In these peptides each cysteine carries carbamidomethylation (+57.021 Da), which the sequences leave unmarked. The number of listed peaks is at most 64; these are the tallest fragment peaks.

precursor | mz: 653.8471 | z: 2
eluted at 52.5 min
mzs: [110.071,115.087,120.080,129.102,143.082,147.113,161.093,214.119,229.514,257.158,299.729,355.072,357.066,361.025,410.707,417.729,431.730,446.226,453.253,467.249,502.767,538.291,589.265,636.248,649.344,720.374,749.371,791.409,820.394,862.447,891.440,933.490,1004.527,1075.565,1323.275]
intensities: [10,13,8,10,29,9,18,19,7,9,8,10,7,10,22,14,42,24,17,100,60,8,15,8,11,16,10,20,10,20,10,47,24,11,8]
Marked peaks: 110.07 H immonium; 143.08 y2-H2O; 161.09 y2; 214.12 y3-H2O; 431.73 b9++; 467.25 b10++; 502.77 b11++; 538.29 b12++; 649.34 b6; 720.37 b7; 791.41 b8; 862.45 b9; 933.49 b10; 1004.53 b11; 1075.57 b12
Candidate: LAQQHAAAAAAAAAA (high)
Precursor mass error: +0.5 ppm
Bonds covered: 8 of 14
Protein's organism: Mus musculus
Order not fixed by the main ion series: L1-A6

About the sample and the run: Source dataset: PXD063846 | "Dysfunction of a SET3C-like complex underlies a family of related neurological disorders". The sample derives from Mus musculus. Conditions of this sample: strain: Flp-In T-REx 293; material: cells; genotype: TBLR1 knockout; treatment: bait: wild-type TBLR1-mCherry. Digestion enzyme: trypsin. Dissociation method: HCD.